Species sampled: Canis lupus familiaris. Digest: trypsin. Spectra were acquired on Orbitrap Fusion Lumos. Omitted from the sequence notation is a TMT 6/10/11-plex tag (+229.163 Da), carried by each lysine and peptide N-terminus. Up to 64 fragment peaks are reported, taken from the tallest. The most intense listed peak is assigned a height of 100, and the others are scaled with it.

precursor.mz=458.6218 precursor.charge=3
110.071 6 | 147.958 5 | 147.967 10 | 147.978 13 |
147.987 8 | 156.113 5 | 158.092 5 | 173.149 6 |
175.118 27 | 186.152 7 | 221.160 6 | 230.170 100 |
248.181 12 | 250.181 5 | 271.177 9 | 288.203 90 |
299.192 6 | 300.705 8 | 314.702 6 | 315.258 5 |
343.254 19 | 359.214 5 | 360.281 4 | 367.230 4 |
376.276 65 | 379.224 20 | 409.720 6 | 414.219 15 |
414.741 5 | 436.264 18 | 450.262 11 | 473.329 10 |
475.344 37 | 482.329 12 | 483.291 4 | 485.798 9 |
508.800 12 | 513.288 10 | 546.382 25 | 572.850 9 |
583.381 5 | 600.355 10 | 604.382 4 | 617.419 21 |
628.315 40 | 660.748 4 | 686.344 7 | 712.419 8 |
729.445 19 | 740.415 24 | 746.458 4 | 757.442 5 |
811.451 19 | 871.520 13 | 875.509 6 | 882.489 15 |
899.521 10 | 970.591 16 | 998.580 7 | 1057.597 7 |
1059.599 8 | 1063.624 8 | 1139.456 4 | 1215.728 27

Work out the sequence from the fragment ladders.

The neutral mass is 1372.844 Da for the 3+ precursor at m/z 458.6218.

The y series is read from the C-terminus and starts from water plus a proton (19.018):
y1 376.276: +357.258 = K(+229.16)
y2 475.344: +99.068 = V
y3 546.382: +71.038 = A
y4 617.419: +71.037 = A
y5 746.458: +129.039 = E
y6 875.509: +129.051 = E
Step from the final y ion to the whole peptide (MH+): 498.34 = a gap consistent with L/I + R, after taking off the terminal +229.16

Start at 1.007 (a proton) and follow the b series from the N-terminus:
b1 343.254: +342.247 = L/I with the terminal +229.16
b(n) 757.442: +414.188 = a gap, not read here
b(n) 899.521: +142.079 = a gap consistent with A + A
b(n) 998.580: +99.059 = V
Step from the last b ion to MH+ less water: 357.26 = K(+229.16)

Joining the ladders at b 343.254 and y 875.509: 156.10 = R

The peptide that matches is LREEAAVK, with a calculated mass of 1372.844 Da. The mass differences alone cannot distinguish L from I.

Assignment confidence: 99%
Fragment matches: 230.170 (whole tag), 250.181 (b2 2+), 314.702 (b3 2+), 315.258 (a1), 343.254 (b1), 376.276 (y1), 379.224 (b4 2+), 414.741 (b5 2+), 450.262 (b6 2+), 475.344 (y2), 482.329 (b2-NH3), 546.382 (y3), 617.419 (y4), 729.445 (a4), 740.415 (b4-NH3), 746.458 (y5), 757.442 (b4), 811.451 (b5-NH3), 871.520 (a6), 875.509 (y6), 882.489 (b6-NH3), 899.521 (b6), 970.591 (a7), 998.580 (b7)